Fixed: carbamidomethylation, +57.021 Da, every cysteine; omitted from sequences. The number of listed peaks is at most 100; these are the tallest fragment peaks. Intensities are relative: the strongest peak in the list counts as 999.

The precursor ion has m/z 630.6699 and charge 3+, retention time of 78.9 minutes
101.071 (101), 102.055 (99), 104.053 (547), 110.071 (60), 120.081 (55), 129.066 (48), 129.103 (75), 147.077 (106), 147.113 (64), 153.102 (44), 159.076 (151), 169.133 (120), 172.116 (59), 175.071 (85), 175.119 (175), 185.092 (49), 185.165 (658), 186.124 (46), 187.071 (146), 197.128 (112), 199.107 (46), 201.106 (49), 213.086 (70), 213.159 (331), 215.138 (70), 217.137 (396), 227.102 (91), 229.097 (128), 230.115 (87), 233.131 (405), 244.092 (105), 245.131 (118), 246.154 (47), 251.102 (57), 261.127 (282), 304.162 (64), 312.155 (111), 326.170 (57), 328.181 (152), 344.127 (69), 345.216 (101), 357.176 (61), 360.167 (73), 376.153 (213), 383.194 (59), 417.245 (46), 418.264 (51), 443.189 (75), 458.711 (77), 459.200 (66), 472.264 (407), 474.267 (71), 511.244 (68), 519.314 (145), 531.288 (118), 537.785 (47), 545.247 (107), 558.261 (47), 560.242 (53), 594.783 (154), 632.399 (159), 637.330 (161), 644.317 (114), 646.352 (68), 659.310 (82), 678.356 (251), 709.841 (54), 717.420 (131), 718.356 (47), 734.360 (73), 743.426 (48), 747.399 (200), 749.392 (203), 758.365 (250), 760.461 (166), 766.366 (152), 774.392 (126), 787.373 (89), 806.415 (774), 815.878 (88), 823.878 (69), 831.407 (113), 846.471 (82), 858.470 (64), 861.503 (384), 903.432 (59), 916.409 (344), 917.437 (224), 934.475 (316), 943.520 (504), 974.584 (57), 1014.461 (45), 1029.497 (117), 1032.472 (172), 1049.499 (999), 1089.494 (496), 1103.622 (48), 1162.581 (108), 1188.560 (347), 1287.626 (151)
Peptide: SSDNRVQEITQITTGLK [0.90]
Modifications: none; Chemical formula: C78H136N24O30; Monoisotopic mass: 1888.9854 Da; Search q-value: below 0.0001; Precursor neutral mass: 1888.988 Da; Order taken from the database: D3-R5, T14-L16
Annotation: 101.07 (imm. Q) | 102.06 (imm. E) | 129.10 (y1-H2O) | 147.08 (a2) | 147.11 (y1) | 175.07 (b2) | 418.26 (y4) | 458.71 (b8++) | 519.31 (y5) | 560.24 (b5) | 632.40 (y6) | 659.31 (b6) | 743.43 (y7-NH3) | 760.46 (y7) | 787.37 (b7) | 858.47 (y15++) | 861.50 (y8) | 916.41 (b8) | 974.58 (y9) | 1029.50 (b9) | 1103.62 (y10)
Likely interfering peptide: M[Oxidation]LDPMVVGEEHYEVAR, charge 3, m/z 630.96; its peaks: 175.12 (y1) | 246.15 (y2) | 261.13 (b2) | 376.15 (b3) | 474.27 (y4) | 637.33 (y5) | 774.39 (y6) | 903.43 (y7) | 1032.47 (y8) | 1089.49 (y9) | 1188.56 (y10) | 1287.63 (y11)

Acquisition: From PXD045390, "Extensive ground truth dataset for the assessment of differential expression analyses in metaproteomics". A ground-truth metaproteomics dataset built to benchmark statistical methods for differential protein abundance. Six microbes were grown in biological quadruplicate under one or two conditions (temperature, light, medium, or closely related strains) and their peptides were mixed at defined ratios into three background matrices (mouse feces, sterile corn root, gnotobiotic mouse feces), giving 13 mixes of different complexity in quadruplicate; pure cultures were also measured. The enzyme used for digestion was trypsin. Instrument = Orbitrap Exploris 480; fragmentation = HCD.